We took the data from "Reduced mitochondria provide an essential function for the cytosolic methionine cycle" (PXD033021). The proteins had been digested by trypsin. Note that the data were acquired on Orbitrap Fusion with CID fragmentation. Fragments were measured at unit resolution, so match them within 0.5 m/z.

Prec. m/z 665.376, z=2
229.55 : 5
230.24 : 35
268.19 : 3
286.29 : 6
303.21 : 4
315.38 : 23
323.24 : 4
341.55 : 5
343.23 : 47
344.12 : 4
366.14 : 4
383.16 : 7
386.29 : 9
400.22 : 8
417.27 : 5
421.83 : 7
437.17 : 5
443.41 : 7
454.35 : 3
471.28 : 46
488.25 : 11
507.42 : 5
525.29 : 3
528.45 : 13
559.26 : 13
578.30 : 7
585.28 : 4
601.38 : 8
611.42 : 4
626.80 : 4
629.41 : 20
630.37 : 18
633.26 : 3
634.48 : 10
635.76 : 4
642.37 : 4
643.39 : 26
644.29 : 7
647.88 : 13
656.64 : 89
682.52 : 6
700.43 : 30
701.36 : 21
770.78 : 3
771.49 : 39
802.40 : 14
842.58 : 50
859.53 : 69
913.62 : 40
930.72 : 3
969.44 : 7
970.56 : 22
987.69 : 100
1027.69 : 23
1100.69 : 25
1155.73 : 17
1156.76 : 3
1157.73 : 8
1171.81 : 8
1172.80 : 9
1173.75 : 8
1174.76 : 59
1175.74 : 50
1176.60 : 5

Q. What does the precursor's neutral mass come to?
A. The expression (m/z − 1.00728) × 2 evaluates to 1328.737 Da.

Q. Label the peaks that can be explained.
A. 303.21: y2 | 417.27: y3 | 488.25: y4 | 559.26: y5 | 802.40: y8 | 859.53: y9 | 987.69: y10 | 343.23: b1 | 471.28: b2 | 528.45: b3 | 629.41: b4 | 700.43: b5 | 771.49: b6 | 842.58: b7 | 913.62: b8 | 1027.69: b9 | 1155.73: b10 | 286.29: y2-NH3 | 400.22: y3-NH3 | 969.44: y10-H2O | 970.56: y10-NH3 | 454.35: b2-NH3 | 611.42: b4-H2O | 682.52: b5-H2O | 315.38: a1 | 443.41: a2 | 601.38: a4 | 656.64: precursor-H2O^2 | 1156.76: b10+i

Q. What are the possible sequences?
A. [TMT6plex]-LQGTAAAANQR
Est. probability: 99%

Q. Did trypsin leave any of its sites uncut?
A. None were missed.

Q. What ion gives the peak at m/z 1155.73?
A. Peak at m/z 1155.73, assigned b10: the first 10 residues (LQGTAAAANQ), charge 1+.

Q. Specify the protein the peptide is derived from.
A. Pre-rRNA-processing protein PNO1 (PAPYR_8226, A0ABQ8UI55), residues 199 to 209.

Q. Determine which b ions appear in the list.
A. b1, b2, b3, b4, b5, b6, b7, b8, b9 and b10.